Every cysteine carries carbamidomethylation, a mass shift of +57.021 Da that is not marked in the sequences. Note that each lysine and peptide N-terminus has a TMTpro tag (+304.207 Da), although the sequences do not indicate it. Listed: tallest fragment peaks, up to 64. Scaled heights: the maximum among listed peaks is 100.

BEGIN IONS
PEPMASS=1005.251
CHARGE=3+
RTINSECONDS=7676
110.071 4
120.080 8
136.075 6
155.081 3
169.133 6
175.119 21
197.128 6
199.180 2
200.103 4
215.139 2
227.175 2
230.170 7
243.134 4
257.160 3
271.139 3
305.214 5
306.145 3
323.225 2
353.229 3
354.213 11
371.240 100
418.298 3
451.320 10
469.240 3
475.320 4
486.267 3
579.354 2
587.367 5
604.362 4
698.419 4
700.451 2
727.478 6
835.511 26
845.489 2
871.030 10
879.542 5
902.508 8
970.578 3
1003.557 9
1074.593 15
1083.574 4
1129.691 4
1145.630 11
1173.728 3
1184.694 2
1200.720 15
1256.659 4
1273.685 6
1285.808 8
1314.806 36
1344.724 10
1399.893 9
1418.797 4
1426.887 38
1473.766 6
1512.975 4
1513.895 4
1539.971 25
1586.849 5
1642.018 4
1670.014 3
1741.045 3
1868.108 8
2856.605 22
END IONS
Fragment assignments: 175.119 = y1+ +R, 371.240 = y3+ +PV, 486.267 = y4+ +D, 698.419 = y6+ +LV, 845.489 = y7+ +F, 902.508 = y8+ +G, 1003.557 = y9+ +T, 1074.593 = y10+ +A, 1145.630 = y11+ +A, 1273.685 = y12+ +Q, 1344.724 = y13+ +A, 1473.766 = y14+ +E, 1586.849 = y15+ +L, 475.320 = b2+ +GL, 1314.806 = b10+, 1670.014 = b13+ +LLE, 835.511 = b13++, 1741.045 = b14+ +A, 871.030 = b14++, 970.578 = b16++ +QA, 257.160 = y2-NH3+, 353.229 = y3-H2O+, 354.213 = y3-NH3+, 469.240 = y4-NH3+, 1256.659 = y12-NH3+, 727.478 = b4-NH3+, 1184.694 = b9-NH3+, 1642.018 = a13+, 169.133 = internal-PV-CO, 197.128 = internal-PV, 199.180 = internal-LL-CO, 200.103 = internal-AQ, 215.139 = internal-TL, 227.175 = internal-LL, 243.134 = internal-LE, 271.139 = internal-AQA, 306.145 = internal-TGF, 120.080 = immonium F, 305.214 = tag ion
Peptide call: GLLRPSTATLLLEAQAATGFLVDPVR - 0.99
PTMs: only the fixed ones
Monoisotopic mass: 3012.7296 Da
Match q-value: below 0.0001
Species: Mus musculus
Stretches of unproven order: G1-L2, L3-L10, L21-V22, P24-V25

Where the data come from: The biological source of the sample is Mus musculus. Recorded for this sample: material: chondrocytes; extract: total protein (unenriched); fraction: 06. Cleavage enzyme: trypsin. Tandem mass spectra were obtained on Orbitrap Fusion Lumos.